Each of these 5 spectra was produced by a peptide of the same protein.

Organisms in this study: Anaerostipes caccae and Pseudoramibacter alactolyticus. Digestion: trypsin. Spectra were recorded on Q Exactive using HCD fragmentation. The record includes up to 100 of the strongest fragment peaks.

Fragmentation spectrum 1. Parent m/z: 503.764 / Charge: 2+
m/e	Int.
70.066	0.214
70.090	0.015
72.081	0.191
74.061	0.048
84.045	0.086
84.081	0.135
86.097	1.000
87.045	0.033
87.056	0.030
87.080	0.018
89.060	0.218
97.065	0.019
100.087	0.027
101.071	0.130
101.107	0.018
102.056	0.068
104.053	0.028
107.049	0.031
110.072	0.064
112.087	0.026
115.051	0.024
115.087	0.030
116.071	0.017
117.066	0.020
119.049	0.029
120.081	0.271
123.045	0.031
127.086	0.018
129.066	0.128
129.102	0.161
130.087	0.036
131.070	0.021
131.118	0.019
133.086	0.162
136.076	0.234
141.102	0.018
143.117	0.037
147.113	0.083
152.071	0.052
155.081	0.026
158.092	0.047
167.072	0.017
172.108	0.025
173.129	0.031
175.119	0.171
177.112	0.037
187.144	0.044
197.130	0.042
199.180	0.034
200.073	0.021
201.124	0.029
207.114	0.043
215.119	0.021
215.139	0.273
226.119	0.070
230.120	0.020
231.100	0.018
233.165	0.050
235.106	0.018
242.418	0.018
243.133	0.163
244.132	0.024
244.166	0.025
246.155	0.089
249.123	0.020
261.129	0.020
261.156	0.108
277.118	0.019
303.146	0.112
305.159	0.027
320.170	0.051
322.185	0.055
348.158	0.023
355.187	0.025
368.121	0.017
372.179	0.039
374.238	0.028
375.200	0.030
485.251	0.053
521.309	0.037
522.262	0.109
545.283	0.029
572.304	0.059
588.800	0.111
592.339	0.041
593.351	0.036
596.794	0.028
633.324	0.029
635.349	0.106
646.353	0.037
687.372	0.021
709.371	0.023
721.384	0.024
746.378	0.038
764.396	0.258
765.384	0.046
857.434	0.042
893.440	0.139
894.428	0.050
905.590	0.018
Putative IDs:
* IEELFEAR (0.99)
What each peak is:
* 84.05 = imm E-H2O
* 86.10 = imm L/I
* 102.06 = imm E
* 112.09 = imm R-NH3
* 120.08 = imm F
* 158.09 = y1-NH3
* 175.12 = y1
* 215.14 = a2
* 243.13 = b2
* 246.16 = y2
* 348.16 = internal FEA
* 372.18 = b3
* 375.20 = y3
* 485.25 = b4
* 522.26 = y4
* 635.35 = y5
* 746.38 = y6-H2O
* 764.40 = y6
* 893.44 = y7

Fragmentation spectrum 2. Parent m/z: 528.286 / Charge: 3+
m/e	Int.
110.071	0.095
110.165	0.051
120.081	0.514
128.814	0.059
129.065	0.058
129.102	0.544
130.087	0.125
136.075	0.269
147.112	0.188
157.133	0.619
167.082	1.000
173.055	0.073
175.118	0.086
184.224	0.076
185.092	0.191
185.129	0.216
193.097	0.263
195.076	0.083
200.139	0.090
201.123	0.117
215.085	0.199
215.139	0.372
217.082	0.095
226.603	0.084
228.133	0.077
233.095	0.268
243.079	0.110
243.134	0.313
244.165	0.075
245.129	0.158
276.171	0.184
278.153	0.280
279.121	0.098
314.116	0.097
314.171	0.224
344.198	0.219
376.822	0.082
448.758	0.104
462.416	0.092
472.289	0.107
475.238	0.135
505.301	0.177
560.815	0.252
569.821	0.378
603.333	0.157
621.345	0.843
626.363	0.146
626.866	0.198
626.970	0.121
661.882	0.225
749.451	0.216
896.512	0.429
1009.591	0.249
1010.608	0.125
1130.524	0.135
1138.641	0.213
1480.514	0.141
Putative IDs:
* EMAIELFKPFVMK (0.99)
What each peak is:
* 120.08 = imm F
* 129.10 = y1-H2O
* 130.09 = y1-NH3
* 147.11 = y1
* 233.10 = a2
* 243.08 = b2-H2O
* 278.15 = y2
* 314.12 = b3-H2O
* 314.17 = internal AIE
* 344.20 = internal PFV
* 448.76 = y7 2+
* 475.24 = internal PFVM
* 505.30 = y8 2+
* 560.82 = y9-H2O 2+
* 569.82 = y9 2+
* 621.35 = y5
* 626.36 = y10 2+
* 626.87 = y10 2+ M+1
* 661.88 = y11 2+
* 896.51 = y7
* 1009.59 = y8
* 1138.64 = y9

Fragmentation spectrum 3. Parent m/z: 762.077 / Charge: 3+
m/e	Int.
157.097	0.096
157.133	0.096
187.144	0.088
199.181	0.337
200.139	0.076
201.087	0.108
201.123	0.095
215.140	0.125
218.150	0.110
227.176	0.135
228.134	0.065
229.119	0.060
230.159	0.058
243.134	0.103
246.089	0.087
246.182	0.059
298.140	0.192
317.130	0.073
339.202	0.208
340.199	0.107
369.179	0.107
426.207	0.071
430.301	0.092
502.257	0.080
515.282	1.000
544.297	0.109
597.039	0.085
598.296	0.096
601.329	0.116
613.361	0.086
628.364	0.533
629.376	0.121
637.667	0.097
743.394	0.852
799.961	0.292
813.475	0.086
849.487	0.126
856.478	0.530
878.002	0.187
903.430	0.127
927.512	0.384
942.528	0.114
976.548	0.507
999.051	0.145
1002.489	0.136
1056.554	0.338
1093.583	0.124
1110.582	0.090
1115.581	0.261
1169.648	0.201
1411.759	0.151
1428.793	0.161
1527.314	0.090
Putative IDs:
* VGMGAESIKELLEAIDLPAEAK (0.99)
What each peak is:
* 157.10 = b2
* 199.18 = internal LL-CO
* 200.14 = y2-H2O
* 201.09 = internal AE
* 201.12 = y2-NH3
* 215.14 = internal EL-CO
* 218.15 = y2
* 227.18 = internal LL
* 229.12 = internal ID
* 243.13 = internal EL
* 246.09 = internal GMG
* 298.14 = internal PAE
* 317.13 = internal GMGA
* 369.18 = internal PAEA
* 515.28 = y5
* 628.36 = y6
* 743.39 = y7
* 856.48 = y8
* 927.51 = y9
* 999.05 = y19 2+
* 1002.49 = b10
* 1056.55 = y10
* 1115.58 = b11
* 1169.65 = y11
* 1411.76 = y13

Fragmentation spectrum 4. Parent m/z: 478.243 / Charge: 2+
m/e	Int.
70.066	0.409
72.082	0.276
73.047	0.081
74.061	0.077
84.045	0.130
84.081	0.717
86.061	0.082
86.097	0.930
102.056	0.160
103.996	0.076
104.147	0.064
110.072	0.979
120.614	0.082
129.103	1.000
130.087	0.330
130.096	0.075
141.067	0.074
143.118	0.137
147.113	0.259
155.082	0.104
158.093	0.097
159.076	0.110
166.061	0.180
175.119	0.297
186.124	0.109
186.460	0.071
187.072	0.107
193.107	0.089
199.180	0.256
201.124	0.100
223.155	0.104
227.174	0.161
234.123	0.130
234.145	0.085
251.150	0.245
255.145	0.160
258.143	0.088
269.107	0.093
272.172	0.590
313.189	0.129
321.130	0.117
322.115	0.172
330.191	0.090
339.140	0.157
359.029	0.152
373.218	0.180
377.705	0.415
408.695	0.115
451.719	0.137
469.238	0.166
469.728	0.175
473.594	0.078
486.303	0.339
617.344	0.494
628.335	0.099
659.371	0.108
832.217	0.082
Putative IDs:
* SNHMITPR (0.99)
What each peak is:
* 70.07 = imm P
* 74.06 = imm T
* 86.10 = imm L/I
* 110.07 = imm H
* 158.09 = y1-NH3
* 175.12 = y1
* 255.15 = y2-NH3
* 269.11 = internal HM
* 272.17 = y2
* 321.13 = b3-H2O
* 322.12 = b3-NH3
* 339.14 = b3
* 373.22 = y3
* 377.71 = y6 2+
* 469.24 = parent-H2O 2+
* 469.73 = parent-NH3 2+
* 486.30 = y4
* 617.34 = y5

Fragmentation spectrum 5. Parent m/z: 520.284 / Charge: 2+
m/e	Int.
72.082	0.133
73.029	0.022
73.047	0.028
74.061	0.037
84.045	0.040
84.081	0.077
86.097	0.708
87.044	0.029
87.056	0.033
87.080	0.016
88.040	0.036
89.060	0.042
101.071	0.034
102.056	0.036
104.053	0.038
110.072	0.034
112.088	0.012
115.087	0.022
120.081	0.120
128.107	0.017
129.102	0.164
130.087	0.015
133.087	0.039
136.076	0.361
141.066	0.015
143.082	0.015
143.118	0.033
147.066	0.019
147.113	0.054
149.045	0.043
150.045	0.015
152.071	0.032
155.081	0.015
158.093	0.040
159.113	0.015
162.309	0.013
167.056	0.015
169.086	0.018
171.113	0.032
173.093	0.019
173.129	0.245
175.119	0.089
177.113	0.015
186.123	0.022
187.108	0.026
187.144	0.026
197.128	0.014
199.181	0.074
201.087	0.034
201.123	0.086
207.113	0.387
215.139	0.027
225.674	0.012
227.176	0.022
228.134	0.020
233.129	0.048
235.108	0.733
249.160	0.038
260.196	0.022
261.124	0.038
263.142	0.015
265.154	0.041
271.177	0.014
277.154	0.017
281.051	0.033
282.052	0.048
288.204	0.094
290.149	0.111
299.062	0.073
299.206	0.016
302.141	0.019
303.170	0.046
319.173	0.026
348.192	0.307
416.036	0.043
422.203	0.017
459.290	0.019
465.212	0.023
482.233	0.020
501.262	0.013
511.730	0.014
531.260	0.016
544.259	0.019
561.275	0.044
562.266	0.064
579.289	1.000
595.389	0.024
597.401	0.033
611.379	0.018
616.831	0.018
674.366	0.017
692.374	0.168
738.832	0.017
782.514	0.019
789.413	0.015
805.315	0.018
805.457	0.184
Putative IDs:
* AYLIPYGSR (0.99)
What each peak is:
* 86.10 = imm L/I
* 112.09 = imm R-NH3
* 136.08 = imm Y
* 158.09 = y1-NH3
* 175.12 = y1
* 199.18 = internal LI-CO
* 207.11 = a2
* 227.18 = internal LI
* 233.13 = internal PY-CO
* 235.11 = b2
* 249.16 = internal YL-CO
* 261.12 = internal PY
* 277.15 = internal YL
* 290.15 = y5 2+
* 319.17 = y3
* 348.19 = b3
* 465.21 = y4-NH3
* 482.23 = y4
* 561.28 = y5-H2O
* 562.27 = y5-NH3
* 579.29 = y5
* 674.37 = y6-H2O
* 692.37 = y6
* 805.46 = y7

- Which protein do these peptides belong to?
  DNA-directed RNA polymerase subunit beta' (rpoC, B0MHE6, Anaerostipes caccae).

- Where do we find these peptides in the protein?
  VGMGAESIKELLEAIDLPAEAK (176-197), EMAIELFKPFVMK (368-380), SNHMITPR (854-861), IEELFEAR (946-953), AYLIPYGSR (991-999).

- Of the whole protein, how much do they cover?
  5%, that is 60 of 1191 residues.